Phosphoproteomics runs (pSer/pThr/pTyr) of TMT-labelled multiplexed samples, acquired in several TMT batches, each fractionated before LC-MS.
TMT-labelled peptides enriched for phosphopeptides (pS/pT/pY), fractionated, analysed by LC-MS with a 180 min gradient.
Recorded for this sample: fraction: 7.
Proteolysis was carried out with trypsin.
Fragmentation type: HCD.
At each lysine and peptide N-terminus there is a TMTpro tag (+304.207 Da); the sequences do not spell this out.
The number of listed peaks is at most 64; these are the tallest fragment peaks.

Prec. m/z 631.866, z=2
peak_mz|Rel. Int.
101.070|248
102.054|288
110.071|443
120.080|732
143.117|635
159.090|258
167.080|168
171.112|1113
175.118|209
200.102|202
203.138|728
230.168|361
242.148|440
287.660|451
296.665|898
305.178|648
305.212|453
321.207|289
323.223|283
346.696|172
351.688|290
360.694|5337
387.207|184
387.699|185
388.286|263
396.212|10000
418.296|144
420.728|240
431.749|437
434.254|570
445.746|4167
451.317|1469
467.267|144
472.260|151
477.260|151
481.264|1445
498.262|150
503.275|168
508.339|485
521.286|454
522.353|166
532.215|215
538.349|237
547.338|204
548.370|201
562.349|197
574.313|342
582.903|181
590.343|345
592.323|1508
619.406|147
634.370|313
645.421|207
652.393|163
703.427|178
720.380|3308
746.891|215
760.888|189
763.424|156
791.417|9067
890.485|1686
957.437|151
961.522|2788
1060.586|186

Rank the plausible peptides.
ESAQAVAVAL (near certain, 99%)

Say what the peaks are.
* 101.07 = immonium Q
* 102.05 = immonium E
* 203.14 = y2
* 242.15 = AVA internal
* 305.21 = intact tag
* 434.25 = b1
* 503.28 = b2-H2O
* 521.29 = b2
* 574.31 = b3-H2O
* 592.32 = b3
* 720.38 = b4
* 763.42 = a5
* 791.42 = b5
* 890.49 = b6
* 961.52 = b7
* 1060.59 = b8